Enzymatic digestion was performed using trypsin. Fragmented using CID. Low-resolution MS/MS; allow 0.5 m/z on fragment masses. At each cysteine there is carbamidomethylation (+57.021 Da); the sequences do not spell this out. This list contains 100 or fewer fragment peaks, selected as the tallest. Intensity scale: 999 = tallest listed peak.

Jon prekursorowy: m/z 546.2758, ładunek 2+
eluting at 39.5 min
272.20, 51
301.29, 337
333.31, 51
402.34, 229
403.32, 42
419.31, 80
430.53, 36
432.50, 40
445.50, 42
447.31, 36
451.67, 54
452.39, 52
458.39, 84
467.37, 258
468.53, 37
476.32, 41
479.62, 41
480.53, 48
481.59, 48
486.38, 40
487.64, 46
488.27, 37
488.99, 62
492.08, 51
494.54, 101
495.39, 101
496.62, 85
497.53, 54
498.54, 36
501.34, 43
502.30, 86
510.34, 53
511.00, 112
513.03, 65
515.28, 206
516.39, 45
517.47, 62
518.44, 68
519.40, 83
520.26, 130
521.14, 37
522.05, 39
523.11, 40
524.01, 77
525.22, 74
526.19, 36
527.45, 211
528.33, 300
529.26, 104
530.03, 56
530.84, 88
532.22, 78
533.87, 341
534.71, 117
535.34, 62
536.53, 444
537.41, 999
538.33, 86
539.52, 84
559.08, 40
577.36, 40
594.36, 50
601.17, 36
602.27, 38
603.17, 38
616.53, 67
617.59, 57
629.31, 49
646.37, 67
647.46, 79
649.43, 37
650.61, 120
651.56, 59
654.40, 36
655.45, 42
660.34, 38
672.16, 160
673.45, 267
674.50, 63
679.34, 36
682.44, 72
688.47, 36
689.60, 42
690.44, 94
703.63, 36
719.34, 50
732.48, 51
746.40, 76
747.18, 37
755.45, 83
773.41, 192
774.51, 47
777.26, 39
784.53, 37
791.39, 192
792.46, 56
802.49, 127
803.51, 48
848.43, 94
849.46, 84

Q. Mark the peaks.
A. 537.41 parent-H2O 2+, 301.29 y3, 673.45 y7, 467.37 y9 2+, 402.34 y4, 515.28 y5, 791.39 b8, 773.41 b8-H2O, 802.49 y8, 511.00 y10 2+, 690.44 b7, 419.31 b4, 674.50 y7 iso1, 792.46 b8 iso1, 272.20 b3-H2O, 803.51 y8 iso1, 774.51 b8-H2O iso1, 516.39 y5 iso1, 403.32 y4 iso1, 655.45 y7-H2O, 476.32 b5, 577.36 b6

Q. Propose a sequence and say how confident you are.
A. ASMEGTLTPGK [0.99]